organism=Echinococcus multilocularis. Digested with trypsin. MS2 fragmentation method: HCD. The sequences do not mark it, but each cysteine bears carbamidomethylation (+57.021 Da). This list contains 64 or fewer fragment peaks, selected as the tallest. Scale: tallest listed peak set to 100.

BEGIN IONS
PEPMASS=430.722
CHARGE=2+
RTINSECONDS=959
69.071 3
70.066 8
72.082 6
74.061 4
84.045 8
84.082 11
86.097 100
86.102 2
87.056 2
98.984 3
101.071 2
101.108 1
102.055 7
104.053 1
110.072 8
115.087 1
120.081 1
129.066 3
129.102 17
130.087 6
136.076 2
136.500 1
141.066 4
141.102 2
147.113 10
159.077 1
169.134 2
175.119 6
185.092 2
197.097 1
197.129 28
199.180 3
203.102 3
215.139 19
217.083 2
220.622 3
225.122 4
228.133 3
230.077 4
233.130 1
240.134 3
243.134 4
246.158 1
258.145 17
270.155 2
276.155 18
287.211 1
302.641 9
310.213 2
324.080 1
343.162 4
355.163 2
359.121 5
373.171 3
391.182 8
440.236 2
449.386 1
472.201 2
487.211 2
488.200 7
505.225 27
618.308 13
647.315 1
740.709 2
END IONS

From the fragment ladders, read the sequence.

Since the precursor at m/z 430.722 has charge 2+, its neutral mass is 859.429 Da.

y series from the C-terminal end, starting value H2O + H+ (19.018):
y1 147.113: +128.095 = K
y2 276.155: +129.042 = E
y3 391.182: +115.027 = D
y4 505.225: +114.043 = N
y5 618.308: +113.083 = L/I
From the final y ion to the whole peptide (MH+): 242.13 = maybe E + L/I, or K + N; order not shown

Together the steps give (242.13 Da)LNDEK, with each open stretch written as its mass. L is written for L/I.

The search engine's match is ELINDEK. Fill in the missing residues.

242.13: EL, 242.127 by calculation
Whole peptide: calculated 859.429 Da, measured 859.429.

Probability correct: 0.99
Annotation: 147.113 [y1], 276.155 [y2], 391.182 [y3], 505.225 [y4], 618.308 [y5], 243.134 [b2], 129.102 [y1-H2O], 130.087 [y1-NH3], 258.145 [y2-H2O], 373.171 [y3-H2O], 487.211 [y4-H2O], 488.200 [y4-NH3], 225.122 [b2-H2O], 102.055 [a1], 215.139 [a2], 228.133 [internal IN], 230.077 [internal ND], 343.162 [internal IND], 359.121 [internal NDE], 472.201 [internal INDE], 84.045 [imm. E-H2O], 84.082 [imm. K-NH3], 86.097 [imm. L/I], 87.056 [imm. N], 101.108 [imm. K]